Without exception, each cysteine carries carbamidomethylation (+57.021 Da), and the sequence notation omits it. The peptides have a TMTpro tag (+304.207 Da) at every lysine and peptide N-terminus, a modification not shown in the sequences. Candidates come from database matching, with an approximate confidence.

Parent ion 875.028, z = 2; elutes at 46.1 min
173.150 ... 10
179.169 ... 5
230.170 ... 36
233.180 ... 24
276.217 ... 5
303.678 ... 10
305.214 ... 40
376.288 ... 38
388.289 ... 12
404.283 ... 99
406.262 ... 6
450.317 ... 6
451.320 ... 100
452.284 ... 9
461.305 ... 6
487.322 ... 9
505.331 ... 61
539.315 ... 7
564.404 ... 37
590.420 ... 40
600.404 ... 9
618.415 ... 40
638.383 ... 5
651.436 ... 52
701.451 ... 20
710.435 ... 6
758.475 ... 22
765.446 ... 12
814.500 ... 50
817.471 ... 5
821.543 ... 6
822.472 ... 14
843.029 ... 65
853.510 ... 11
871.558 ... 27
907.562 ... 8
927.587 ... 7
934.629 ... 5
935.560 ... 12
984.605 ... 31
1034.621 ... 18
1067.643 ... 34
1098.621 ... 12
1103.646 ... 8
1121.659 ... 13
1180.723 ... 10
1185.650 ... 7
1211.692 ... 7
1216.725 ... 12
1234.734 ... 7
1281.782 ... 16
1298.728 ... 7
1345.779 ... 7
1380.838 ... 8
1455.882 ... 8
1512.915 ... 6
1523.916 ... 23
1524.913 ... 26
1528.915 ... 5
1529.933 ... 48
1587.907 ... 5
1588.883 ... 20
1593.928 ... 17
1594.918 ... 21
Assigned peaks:
mz,ion
451.320,y1 +K
564.404,y2 +I
651.436,y3 +S
814.500,y4 +Y
927.587,y5 +I
984.605,y6 +G
1345.779,y9 +TIM[+15.9949]
404.283,b1 +V
505.331,b2 +T
618.415,b3 +I
765.446,b4 +M[+15.9949]
822.472,b5 +G
935.560,b6 +I
1098.621,b7 +Y
1185.650,b8 +S
1298.728,b9 +I
1067.643,y7-CH4SO
1180.723,y8-CH4SO
1281.782,y9-CH4SO
487.322,b2-H2O
600.404,b3-H2O
701.451,b4-CH4SO
758.475,b5-CH4SO
871.558,b6-CH4SO
1034.621,b7-CH4SO
1121.659,b8-CH4SO
1234.734,b9-CH4SO
376.288,a1
590.420,a3
907.562,a6
843.029,parent-CH4SO^2
305.214,whole tag
Ranked matches:
1) VTIM[+15.9949]GIYSIK (confident, 99%)
PTMs: oxidation on M4
Molecular formula: C68[13C]14H139N13[15N]4O21S
Calculated mass: 1748.0403 Da
Matched intensity: 70%
Bond coverage: 9 of 9
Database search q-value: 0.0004
Taxon: Homo sapiens
Order not shown by the fragments: none

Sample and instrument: The sample originates from Homo sapiens. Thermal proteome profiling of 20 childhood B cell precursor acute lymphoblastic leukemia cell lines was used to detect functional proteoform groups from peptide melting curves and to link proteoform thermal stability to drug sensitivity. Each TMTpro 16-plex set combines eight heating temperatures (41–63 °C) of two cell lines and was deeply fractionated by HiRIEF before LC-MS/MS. Enzymatic digestion was performed using trypsin. For these measurements the instrument was Q Exactive HF and fragmentation was done by HCD.